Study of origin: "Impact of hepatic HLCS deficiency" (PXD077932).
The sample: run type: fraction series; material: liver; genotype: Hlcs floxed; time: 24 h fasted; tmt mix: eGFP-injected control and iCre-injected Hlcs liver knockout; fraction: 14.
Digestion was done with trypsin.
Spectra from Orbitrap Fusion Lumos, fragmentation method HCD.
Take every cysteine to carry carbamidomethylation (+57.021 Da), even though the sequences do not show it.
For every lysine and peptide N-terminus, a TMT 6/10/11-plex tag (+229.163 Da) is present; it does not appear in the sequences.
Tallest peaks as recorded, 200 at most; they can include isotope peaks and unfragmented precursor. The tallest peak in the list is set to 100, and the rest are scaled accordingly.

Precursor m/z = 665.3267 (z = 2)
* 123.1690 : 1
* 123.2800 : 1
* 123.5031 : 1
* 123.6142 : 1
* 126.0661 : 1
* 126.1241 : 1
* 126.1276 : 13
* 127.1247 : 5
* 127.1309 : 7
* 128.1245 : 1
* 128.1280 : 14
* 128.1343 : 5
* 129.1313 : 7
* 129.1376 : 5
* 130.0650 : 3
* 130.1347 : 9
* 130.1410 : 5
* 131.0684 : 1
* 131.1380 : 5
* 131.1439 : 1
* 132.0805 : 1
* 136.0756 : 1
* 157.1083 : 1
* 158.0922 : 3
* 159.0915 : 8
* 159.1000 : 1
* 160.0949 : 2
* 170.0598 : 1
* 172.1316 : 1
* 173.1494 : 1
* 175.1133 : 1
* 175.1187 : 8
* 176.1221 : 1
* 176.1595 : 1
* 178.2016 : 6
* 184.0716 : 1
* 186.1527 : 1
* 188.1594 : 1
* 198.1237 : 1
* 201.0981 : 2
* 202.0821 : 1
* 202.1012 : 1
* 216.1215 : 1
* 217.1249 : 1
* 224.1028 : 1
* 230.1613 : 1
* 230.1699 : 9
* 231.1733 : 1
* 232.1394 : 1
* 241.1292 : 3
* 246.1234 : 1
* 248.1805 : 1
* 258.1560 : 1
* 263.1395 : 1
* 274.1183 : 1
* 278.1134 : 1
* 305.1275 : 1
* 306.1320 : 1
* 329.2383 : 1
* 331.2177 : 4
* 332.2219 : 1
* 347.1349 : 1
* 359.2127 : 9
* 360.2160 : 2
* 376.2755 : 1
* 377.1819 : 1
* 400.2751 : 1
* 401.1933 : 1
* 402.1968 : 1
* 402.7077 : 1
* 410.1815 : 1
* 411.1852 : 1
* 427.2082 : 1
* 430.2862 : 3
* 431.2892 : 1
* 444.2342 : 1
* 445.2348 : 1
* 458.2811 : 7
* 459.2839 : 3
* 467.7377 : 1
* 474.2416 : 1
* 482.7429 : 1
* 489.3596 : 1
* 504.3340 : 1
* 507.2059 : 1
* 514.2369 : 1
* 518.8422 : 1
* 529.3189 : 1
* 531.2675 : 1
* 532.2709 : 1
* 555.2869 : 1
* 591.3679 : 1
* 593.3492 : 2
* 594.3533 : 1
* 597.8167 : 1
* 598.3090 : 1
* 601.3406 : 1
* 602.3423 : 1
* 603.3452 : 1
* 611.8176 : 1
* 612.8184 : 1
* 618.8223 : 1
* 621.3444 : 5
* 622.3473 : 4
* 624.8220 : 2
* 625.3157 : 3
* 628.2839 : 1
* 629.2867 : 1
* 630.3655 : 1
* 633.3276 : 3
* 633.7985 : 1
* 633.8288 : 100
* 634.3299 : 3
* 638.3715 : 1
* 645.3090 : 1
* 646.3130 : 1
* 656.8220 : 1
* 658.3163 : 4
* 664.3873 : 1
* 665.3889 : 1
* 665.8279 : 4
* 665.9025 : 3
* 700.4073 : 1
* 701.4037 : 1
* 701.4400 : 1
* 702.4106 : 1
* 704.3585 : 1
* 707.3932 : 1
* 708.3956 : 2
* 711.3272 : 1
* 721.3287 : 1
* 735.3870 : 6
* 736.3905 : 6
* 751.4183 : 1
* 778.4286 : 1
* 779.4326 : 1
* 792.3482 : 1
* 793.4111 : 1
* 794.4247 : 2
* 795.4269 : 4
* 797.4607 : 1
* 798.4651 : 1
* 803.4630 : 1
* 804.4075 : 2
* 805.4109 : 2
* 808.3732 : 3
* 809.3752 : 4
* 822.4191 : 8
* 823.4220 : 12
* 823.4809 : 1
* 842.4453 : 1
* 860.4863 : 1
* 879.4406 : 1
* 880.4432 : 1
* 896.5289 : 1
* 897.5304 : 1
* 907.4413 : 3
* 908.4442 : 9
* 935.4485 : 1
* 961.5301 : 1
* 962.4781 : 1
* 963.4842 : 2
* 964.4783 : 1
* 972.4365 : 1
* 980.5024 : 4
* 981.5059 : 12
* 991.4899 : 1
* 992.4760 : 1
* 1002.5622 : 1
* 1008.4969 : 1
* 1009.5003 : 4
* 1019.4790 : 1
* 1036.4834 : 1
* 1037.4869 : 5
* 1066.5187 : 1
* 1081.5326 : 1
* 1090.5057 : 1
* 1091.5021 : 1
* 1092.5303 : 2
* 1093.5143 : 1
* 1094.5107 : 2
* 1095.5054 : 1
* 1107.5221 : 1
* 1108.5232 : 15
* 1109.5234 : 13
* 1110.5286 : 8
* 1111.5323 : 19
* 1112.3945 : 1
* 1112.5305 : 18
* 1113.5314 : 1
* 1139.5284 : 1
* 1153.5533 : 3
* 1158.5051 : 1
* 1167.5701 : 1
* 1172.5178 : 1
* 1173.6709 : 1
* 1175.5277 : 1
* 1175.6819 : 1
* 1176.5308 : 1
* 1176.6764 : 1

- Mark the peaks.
  tag reporter at 126.1241, tag reporter at 126.1276, tag reporter at 127.1247, tag reporter at 127.1309, tag reporter at 128.1245, tag reporter at 128.1280, tag reporter at 128.1343, tag reporter at 129.1313, tag reporter at 129.1376, tag reporter at 130.1347, tag reporter at 130.1410, tag reporter at 131.1380, tag reporter at 131.1439, imm Y at 136.0756, y1-H2O at 157.1083, y1-NH3 at 158.0922, imm W at 159.0915, imm W isotope at 160.0949, y1 at 175.1187, y1 isotope at 176.1221, cleaved tag at 230.1699, cleaved tag isotope at 231.1733, y2-CH4SO at 258.1560, y2-NH3 at 305.1275, a1 at 331.2177, a1 isotope at 332.2219, b1 at 359.2127, b1 isotope at 360.2160, a2 at 430.2862, a2 isotope at 431.2892, y3-CH4SO at 444.2342, b2 at 458.2811, b2 isotope at 459.2839, y4-CH4SO at 531.2675, a3 at 593.3492, a3 isotope at 594.3533, b3 at 621.3444, b3 isotope at 622.3473, precursor-CH4SO++ at 633.3276, y5-CH4SO at 645.3090, y5-CH4SO isotope at 646.3130, a4 at 707.3932, b4 at 735.3870, a5 at 794.4247, b5-H2O at 804.4075, y6-CH4SO at 808.3732, b5 at 822.4191, y7-CH4SO at 907.4413, a6 at 980.5024, b6 at 1008.4969

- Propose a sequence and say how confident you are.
  EVYNSWM(ox)R
Conf.: 99%
Not ruled out: nothing close